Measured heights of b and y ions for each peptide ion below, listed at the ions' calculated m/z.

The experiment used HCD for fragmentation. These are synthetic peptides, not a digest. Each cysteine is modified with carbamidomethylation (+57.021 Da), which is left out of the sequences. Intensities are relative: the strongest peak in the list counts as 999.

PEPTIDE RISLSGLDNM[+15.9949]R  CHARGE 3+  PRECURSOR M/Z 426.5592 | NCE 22
551.22 = 999 (y4)
614.36 = 979 (b6)
470.31 = 340 (b4)
436.20 = 220 (y3)
557.34 = 210 (b5)
721.33 = 140 (y6)
332.66 = 130 (y5^2)
357.22 = 100 (b3)
276.12 = 90 (y4^2)
361.17 = 80 (y6^2)
664.31 = 80 (y5)
727.45 = 80 (b7)
404.68 = 70 (y7^2)
322.15 = 40 (y2)
808.36 = 40 (y7)
279.17 = 30 (b5^2)
175.12 = 20 (y1)
218.60 = 20 (y3^2)
364.23 = 20 (b7^2)
842.47 = 20 (b8)
307.68 = 10 (b6^2)

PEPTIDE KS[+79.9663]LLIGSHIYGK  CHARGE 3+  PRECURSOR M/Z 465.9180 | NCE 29
761.39 = 999 (y7)
367.20 = 646 (y3)
874.48 = 534 (y8)
480.28 = 494 (y4)
204.13 = 414 (y2)
309.17 = 373 (y5^2)
437.74 = 303 (y8^2)
458.74 = 283 (b8^2)
494.28 = 272 (y9^2)
147.11 = 262 (y1)
381.20 = 232 (y7^2)
617.34 = 212 (y5)
352.69 = 141 (y6^2)
704.37 = 131 (y6)
522.27 = 111 (b4)
550.83 = 101 (y10^2)
634.33 = 91 (y11^2)
987.56 = 71 (y9)
296.10 = 61 (b2)
515.28 = 61 (b9^2)
625.32 = 50 (b11^2)
779.41 = 30 (b7)
916.47 = 30 (b8)

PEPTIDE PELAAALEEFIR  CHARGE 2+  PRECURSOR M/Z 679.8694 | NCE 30
227.10 = 999 (b2)
1019.55 = 759 (y9)
948.51 = 629 (y8)
1132.64 = 609 (y10)
877.48 = 589 (y7)
340.19 = 569 (b3)
806.44 = 340 (y6)
411.22 = 280 (b4)
1261.68 = 220 (y11)
693.36 = 210 (y5)
482.26 = 140 (b5)
553.30 = 100 (b6)
564.31 = 100 (y4)
175.12 = 60 (y1)
666.38 = 50 (b7)
435.27 = 40 (y3)
795.42 = 40 (b8)